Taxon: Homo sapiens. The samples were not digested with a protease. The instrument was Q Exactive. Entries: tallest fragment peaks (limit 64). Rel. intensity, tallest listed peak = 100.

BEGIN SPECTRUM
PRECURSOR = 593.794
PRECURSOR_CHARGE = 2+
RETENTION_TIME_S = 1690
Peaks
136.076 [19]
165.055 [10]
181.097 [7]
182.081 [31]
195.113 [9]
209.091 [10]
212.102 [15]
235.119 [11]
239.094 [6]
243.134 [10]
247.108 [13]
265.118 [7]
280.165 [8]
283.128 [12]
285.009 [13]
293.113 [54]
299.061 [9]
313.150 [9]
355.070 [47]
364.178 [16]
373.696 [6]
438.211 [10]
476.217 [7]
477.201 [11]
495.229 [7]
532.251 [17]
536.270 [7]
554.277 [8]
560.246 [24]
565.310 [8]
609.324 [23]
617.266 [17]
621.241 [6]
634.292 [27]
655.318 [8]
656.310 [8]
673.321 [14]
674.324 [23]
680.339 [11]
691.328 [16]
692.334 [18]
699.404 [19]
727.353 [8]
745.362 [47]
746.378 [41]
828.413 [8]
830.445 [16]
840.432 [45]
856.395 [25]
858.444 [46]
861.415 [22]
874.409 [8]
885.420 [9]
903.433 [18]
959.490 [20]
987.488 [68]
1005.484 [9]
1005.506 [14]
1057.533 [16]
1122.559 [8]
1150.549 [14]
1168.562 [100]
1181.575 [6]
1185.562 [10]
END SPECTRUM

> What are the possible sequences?
EPVDHGKIEY
Conf.: high, 99%
Other candidates: none

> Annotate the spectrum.
136.08 immonium Y
182.08 y1
209.09 b2-H2O
293.11 y2-H2O
373.70 y6^2
438.21 DHGK internal
560.25 b5-H2O
609.32 y5
617.27 b6-H2O
745.36 b7-H2O
746.38 y6
858.44 b8-H2O
861.42 y7
987.49 b9-H2O
1005.51 b9
1057.53 y9

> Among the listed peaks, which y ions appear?
y1, y5, y6, y7 and y9.